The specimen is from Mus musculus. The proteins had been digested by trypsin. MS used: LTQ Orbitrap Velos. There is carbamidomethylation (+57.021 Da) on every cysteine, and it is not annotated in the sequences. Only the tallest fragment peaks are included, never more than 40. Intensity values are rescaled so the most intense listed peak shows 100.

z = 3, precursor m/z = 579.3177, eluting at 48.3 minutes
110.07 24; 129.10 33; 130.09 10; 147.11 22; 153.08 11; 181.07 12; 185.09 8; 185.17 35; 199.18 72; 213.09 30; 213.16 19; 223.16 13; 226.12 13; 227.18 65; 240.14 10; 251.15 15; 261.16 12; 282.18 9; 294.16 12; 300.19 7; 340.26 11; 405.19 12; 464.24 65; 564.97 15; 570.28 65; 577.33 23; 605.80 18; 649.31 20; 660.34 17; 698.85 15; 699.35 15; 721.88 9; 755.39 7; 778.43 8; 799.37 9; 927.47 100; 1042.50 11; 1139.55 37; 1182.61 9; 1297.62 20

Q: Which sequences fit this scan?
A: LLIVSAPDPSNRYYK
Conf.: 99%
Could also be: none found

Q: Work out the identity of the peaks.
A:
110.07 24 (?); 129.10 33 (y1-H2O); 130.09 10 (y1-NH3); 147.11 22 (y1); 153.08 11 (?); 181.07 12 (?); 185.09 8 (PS internal); 185.17 35 (IV-CO internal); 199.18 72 (a2); 213.09 30 (PD internal); 213.16 19 (IV internal); 223.16 13 (?); 226.12 13 (?); 227.18 65 (b2); 240.14 10 (?); 251.15 15 (?); 261.16 12 (?); 282.18 9 (IVS-H2O internal); 294.16 12 (?); 300.19 7 (IVS internal); 340.26 11 (b3); 405.19 12 (?); 464.24 65 (y7++); 564.97 15 (?); 570.28 65 (y9++); 577.33 23 (?); 605.80 18 (y10++); 649.31 20 (y11++); 660.34 17 (?); 698.85 15 (y12++); 699.35 15 (y12++ M+1); 721.88 9 (?); 755.39 7 (y13++); 778.43 8 (?); 799.37 9 (?); 927.47 100 (y7); 1042.50 11 (y8); 1139.55 37 (y9); 1182.61 9 (?); 1297.62 20 (y11)

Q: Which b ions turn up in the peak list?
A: b2 and b3.

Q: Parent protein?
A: Sushi repeat-containing protein SRPX2 (Srpx2, Q8R054), residues 347 to 361.